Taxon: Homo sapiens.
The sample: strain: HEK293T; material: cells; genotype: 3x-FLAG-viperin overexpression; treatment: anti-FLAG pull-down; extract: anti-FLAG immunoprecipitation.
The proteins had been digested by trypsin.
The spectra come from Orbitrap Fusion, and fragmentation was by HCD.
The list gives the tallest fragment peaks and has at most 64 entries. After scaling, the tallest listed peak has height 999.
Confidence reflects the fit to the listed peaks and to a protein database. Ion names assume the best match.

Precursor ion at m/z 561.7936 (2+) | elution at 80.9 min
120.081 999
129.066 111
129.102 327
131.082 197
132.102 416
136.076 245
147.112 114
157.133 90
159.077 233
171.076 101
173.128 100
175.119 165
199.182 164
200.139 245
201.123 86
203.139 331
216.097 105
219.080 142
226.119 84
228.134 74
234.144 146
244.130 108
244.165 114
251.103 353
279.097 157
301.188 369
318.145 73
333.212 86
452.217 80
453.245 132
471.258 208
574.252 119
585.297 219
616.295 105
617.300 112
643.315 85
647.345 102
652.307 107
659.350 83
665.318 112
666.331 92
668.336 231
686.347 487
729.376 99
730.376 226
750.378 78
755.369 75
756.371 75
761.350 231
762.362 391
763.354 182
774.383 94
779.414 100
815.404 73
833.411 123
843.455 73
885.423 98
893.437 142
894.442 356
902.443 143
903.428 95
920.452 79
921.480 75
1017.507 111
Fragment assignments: 120.08 (immonium F), 129.07 (b2), 132.10 (y1), 203.14 (y2), 216.10 (a3), 452.22 (b9-NH3++), 453.25 (b5-H2O), 471.26 (b5), 585.30 (b6), 668.34 (b7-H2O), 686.35 (b7), 815.40 (b8-H2O), 833.41 (b8), 902.44 (b9-H2O), 903.43 (b9-NH3), 920.45 (b9)
Leading candidate: GADKVNTFSAL
Confidence: confident
Chemical formula: C49H79N13O17 | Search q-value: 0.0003 | Source protein: ATPase GET3 (GET3, O43681) | Residues: 327-337 | Taxon: Homo sapiens | Neutral mass: 1121.573 Da | Residues the ladder does not order: G1-A2, D3-V5